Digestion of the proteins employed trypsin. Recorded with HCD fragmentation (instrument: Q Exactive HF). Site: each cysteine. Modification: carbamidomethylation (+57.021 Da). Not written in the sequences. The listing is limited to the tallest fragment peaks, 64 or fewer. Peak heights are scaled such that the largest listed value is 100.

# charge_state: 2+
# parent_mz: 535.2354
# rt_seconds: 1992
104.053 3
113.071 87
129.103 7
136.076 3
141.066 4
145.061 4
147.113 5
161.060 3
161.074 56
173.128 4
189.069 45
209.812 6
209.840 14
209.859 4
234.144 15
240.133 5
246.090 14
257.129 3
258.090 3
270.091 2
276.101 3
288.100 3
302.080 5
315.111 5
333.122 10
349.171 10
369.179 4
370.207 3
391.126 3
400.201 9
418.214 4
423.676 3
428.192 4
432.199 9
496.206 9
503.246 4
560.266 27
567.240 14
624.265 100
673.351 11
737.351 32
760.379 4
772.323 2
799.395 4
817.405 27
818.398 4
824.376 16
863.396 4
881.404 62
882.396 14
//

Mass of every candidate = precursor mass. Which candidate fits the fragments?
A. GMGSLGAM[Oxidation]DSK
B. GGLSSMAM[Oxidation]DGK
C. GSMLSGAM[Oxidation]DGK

A
Match counts for b and y ions: 13 for A, 1 for B and 3 for C.

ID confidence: very high
Peaks accounted for: immonium M (104.053); y1-H2O (129.103); internal GS (145.061); y1 (147.113); a2 (161.074); b2 (189.069); y2 (234.144); b3 (246.090); internal MGS-H2O (258.090); internal MGS (276.101); b4-H2O (315.111); b4 (333.122); y3 (349.171); y7 2+ (369.179); internal GAM[Oxidation]D (391.126); b5-H2O (428.192); y9-H2O 2+ (432.199); y4 (496.206); y5-CH4SO (503.246); y6-CH4SO (560.266); y5 (567.240); y6 (624.265); y7-CH4SO (673.351); y7 (737.351); y8-CH4SO (760.379); b9-CH4SO (772.323); y9-CH4SO (817.405); y8 (824.376); y9-H2O (863.396); y9 (881.404)